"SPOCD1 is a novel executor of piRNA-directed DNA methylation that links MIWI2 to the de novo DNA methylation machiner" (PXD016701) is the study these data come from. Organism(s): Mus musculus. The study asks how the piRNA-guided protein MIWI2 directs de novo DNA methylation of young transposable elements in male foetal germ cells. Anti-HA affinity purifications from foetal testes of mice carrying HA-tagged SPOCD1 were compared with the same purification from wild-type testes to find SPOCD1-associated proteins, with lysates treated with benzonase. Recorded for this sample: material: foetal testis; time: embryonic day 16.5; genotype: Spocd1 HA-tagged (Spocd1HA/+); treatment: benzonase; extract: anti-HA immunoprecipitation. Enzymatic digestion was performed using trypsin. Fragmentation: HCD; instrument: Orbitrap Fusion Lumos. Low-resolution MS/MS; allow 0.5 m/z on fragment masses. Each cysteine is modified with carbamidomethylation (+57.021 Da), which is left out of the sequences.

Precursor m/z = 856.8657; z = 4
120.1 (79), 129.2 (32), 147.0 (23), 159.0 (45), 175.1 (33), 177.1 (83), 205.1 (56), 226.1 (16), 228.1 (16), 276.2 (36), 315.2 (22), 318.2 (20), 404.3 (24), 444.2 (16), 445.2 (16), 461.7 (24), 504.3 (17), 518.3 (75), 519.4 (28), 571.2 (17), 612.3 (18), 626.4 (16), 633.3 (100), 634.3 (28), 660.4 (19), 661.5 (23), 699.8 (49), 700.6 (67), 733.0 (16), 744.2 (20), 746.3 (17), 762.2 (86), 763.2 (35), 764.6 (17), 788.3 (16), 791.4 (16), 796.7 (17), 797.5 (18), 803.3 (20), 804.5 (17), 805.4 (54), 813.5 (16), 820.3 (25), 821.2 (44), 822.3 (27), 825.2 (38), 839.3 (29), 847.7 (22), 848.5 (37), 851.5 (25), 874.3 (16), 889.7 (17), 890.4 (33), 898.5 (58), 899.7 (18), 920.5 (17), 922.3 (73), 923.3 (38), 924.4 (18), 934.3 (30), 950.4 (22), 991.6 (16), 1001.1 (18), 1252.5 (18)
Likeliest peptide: GFLNNKFEEGDSSGFWKESNNDCEDNQTR
Match confidence: 99%
Molecular formula: C143H206N42O55S; Theoretical neutral mass: 3423.4334 Da; Precursor mass error: +0.1 ppm; Bond coverage: 12 of 28; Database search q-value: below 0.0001; Protein: ATP-dependent RNA helicase DDX4 (Ddx4, Q61496); Location: 70-98; Species: Mus musculus; Observed mass: 3423.434 Da; Stretches of unproven order: G1-F2, N4-E8, E9-D11, S12-F15, K17-D22, N26-Q27
Assignments:
633.3  y5
762.2  y6
177.1  a2
120.1  imm(F)
518.3  y4
922.3  y7
898.5  y14²⁺
205.1  b2
805.4  y13²⁺
159.0  imm(W)
923.3  y7 13C
276.2  y2
763.2  y6 13C
175.1  y1
519.4  y4 13C
634.3  y5 13C
461.7  y7²⁺
404.3  y3 or a4
950.4  b8
318.2  b3
744.2  y6-H2O
803.3  b7-H2O
1252.5  b22²⁺
733.0  b14-H2O²⁺
626.4  b11²⁺
991.6  y16-H2O²⁺